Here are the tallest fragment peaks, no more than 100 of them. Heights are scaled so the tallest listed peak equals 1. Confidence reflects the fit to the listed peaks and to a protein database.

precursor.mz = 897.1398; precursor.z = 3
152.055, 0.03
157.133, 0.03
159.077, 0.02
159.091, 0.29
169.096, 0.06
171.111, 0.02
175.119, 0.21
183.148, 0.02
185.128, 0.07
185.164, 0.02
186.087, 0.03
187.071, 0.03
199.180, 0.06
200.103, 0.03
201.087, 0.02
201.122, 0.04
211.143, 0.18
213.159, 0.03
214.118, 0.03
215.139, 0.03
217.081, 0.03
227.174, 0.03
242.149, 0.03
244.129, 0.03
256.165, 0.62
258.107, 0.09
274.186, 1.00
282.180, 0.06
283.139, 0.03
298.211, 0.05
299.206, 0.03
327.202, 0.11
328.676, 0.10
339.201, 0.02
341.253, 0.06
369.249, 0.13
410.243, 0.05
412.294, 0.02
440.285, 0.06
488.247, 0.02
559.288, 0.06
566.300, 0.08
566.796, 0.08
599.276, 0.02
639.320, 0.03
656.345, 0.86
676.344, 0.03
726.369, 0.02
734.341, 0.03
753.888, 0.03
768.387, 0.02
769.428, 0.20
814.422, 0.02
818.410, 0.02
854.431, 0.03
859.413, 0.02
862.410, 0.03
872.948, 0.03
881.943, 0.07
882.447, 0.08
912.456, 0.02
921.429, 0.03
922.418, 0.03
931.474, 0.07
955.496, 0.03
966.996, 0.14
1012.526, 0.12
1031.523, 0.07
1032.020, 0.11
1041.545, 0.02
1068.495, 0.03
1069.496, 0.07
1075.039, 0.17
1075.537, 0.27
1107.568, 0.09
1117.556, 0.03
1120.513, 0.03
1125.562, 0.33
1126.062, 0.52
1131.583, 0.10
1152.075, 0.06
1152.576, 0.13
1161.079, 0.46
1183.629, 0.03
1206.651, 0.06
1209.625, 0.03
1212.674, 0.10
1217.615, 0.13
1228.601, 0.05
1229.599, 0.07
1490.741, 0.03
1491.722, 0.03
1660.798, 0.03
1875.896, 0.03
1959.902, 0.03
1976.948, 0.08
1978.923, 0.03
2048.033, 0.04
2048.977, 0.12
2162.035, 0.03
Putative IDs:
* AALLATSEAVQQIFDRLGEMGVDVR (firm)
Modified residues: none
Calculated monoisotopic mass: 2688.3905 Da
Matched intensity: 60%
Observed mass: 2688.398 Da
Peak identities:
- 157.133: internal-AL-CO
- 159.077: internal-GE-CO
- 171.111: internal-AV
- 175.119: y1
- 185.128: internal-AL
- 187.071: internal-GE
- 199.180: internal-LL-CO
- 201.087: internal-EA
- 217.081: internal-SE
- 227.174: internal-LL
- 242.149: internal-QI
- 256.165: b3
- 274.186: y2
- 298.211: internal-ALL
- 341.253: a4
- 369.249: b4
- 412.294: a5
- 440.285: b5
- 488.247: y9²⁺
- 566.300: y10²⁺
- 566.796: y10²⁺ 13C
- 676.344: y6
- 753.888: y13²⁺
- 862.410: y8
- 872.948: y15-H2O²⁺
- 881.943: y15²⁺
- 882.447: y15²⁺ 13C
- 931.474: y16²⁺
- 966.996: y17²⁺
- 1031.523: y18²⁺
- 1032.020: y18²⁺ 13C
- 1075.039: y19²⁺
- 1075.537: y19²⁺ 13C
- 1125.562: y20²⁺
- 1126.062: y20²⁺ 13C
- 1131.583: y10
- 1152.075: y21-H2O²⁺
- 1152.576: y21-NH3²⁺
- 1161.079: y21²⁺
- 1183.629: b12
- 1217.615: y22²⁺
- 1228.601: y11-H2O
- 1229.599: y11-NH3
Apparently also in the isolation window: GGQQEVLQAAIDKGDITIVGEAYTDGWLPANAQR, 4+, precursor 896.95. Ions: b6 599.276, y6 656.345, y7 769.428, y9 1012.526

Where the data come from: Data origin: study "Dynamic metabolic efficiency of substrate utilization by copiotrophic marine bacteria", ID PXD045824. Species in the dataset: Alteromonas macleodii and Ruegeria pomeroyi DSS-3. Recorded for this sample: strain: DSS-3; material: cells; medium: glucose + acetate. Digestion of the proteins employed trypsin. Analysis was carried out on Orbitrap Fusion.